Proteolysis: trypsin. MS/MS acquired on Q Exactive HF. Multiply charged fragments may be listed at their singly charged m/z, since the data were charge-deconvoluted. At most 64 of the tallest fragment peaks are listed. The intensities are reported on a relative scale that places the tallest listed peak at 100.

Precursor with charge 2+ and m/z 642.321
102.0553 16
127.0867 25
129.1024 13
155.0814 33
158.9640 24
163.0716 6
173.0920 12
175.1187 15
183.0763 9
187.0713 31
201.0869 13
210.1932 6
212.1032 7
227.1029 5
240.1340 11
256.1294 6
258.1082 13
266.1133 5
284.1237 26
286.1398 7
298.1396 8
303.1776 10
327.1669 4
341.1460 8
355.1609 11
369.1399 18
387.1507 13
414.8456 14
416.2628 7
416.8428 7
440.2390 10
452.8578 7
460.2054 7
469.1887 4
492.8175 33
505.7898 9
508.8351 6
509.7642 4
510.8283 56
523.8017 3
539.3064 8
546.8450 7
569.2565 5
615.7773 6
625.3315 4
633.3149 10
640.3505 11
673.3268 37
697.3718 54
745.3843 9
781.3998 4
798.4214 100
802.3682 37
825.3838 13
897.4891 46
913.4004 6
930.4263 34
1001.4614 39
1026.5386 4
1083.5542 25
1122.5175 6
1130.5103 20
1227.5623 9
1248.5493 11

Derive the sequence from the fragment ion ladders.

The 2+ precursor at m/z 642.321 corresponds to a neutral mass of 1282.627 Da.

Starting from water plus a proton (19.018), the y series reads from the C-terminus:
y1 175.1187: +156.1009 = R
y2 303.1776: +128.0589 = Q
y3 440.2390: +137.0614 = H
y4 539.3064: +99.0674 = V
y5 640.3505: +101.0441 = T
y6 697.3718: +57.0213 = G
y7 798.4214: +101.0496 = T
y8 897.4891: +99.0677 = V
y9 1026.5386: +129.0495 = E
y10 1083.5542: +57.0156 = G
Gap from the last y ion to MH+: 200.08 = a gap that could be A + E, or C + P

b ions, from the N-terminus, starting at a proton (1.007):
b2 201.0869: +200.0796 = a gap that could be A + E, or C + P
b3 258.1082: +57.0213 = G
b4 387.1507: +129.0425 = E

These singly charged ions give only part of the sequence: <200.0796>GEVTGTVHQR.

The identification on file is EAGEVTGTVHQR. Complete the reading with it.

The gap of 200.0796 is EA, calculated 200.080.
Whole peptide: calculated 1282.627 Da, measured 1282.627.

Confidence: secure, 99%
Matched peaks: 102.0553 a1, 173.0920 a2, 175.1187 y1, 183.0763 b2-H2O, 201.0869 b2, 258.1082 b3, 286.1398 GEV internal, 303.1776 y2, 369.1399 b4-H2O, 387.1507 b4, 440.2390 y3, 539.3064 y4, 569.2565 b6-H2O, 633.3149 precursor-H2O++, 640.3505 y5, 697.3718 y6, 781.3998 y7-NH3, 798.4214 y7, 897.4891 y8, 1026.5386 y9, 1083.5542 y10